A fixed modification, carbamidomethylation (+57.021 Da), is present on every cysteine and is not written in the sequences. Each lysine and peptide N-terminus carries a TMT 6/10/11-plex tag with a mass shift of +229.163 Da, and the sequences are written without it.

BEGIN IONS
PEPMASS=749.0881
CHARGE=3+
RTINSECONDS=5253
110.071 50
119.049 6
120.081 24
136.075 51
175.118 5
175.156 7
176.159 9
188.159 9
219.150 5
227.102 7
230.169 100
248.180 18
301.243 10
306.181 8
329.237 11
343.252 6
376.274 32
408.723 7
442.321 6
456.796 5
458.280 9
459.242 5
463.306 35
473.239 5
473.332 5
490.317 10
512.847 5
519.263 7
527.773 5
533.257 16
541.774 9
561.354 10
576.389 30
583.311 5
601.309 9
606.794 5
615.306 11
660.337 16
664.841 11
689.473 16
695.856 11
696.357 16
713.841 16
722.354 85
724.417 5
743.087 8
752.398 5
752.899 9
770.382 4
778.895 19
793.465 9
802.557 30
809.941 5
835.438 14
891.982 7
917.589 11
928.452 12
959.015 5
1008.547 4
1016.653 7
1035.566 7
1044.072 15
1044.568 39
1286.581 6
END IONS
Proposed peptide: VESDREHFVDLLLSK (confidence 99%)
PTMs: only the fixed ones
Error: -4.2 ppm
Explained intensity: 66%
Neutral mass: 2244.242 Da
Order not shown by the fragments: S3-D4
Interpreted peaks: 110.071 immonium H | 120.081 immonium F | 230.169 cleaved tag | 301.243 a1 | 329.237 b1 | 376.274 y1 | 408.723 b5^2 | 458.280 b2 | 463.306 y2 | 473.239 b6^2 | 533.257 b7-NH3^2 | 541.774 b7^2 | 576.389 y3 | 606.794 b8-NH3^2 | 615.306 b8^2 | 660.337 b4 | 664.841 b9^2 | 689.473 y4 | 713.841 b10-NH3^2 | 722.354 b10^2 | 743.087 precursor-H2O^3 | 770.382 b11-NH3^2 | 778.895 b11^2 | 793.465 y11^2 | 802.557 y5 | 835.438 b12^2 | 891.982 b13^2 | 917.589 y6 | 928.452 b6-NH3 | 959.015 y14^2 | 1016.653 y7

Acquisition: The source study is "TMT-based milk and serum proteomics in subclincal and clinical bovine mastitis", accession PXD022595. Sample from Bos taurus. Sample conditions: material: serum. The protein sample was treated with trypsin for digestion. MS used: Q Exactive.